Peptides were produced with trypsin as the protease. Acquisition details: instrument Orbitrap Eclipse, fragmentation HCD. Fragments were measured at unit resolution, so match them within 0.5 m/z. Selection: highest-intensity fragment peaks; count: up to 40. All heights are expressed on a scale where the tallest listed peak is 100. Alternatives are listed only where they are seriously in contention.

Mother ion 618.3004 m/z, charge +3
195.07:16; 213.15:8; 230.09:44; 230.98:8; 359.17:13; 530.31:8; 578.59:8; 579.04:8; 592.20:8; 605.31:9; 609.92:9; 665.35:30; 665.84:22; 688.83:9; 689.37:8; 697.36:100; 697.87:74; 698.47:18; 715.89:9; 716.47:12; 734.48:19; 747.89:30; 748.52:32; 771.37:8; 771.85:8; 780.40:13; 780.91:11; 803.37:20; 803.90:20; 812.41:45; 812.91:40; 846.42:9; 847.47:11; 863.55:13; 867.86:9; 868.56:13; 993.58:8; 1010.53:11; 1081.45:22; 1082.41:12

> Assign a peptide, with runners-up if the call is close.
TQETPSAQM[Oxidation]EGFLNRK
Probability: 99%
Close rivals: none

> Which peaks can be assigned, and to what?
b2-NH3 at 213.15, b2 at 230.09, b3 at 359.17, y4 at 530.31, y15-H2O+++ at 578.59, y10++ at 605.31, y12++ or b7-H2O at 697.36, y6-H2O at 716.47, y6 at 734.48, y13++ at 747.89, y14-H2O++ at 803.37, y14++ at 812.41, y7-NH3 at 846.42, y7 at 863.55, y8 at 1010.53

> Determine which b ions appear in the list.
b2 and b3.

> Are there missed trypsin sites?
Count: 1. Location: after R15.

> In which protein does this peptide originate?
Spectrin beta chain, non-erythrocytic 1 (SPTBN1, Q01082), residues 2192 to 2207.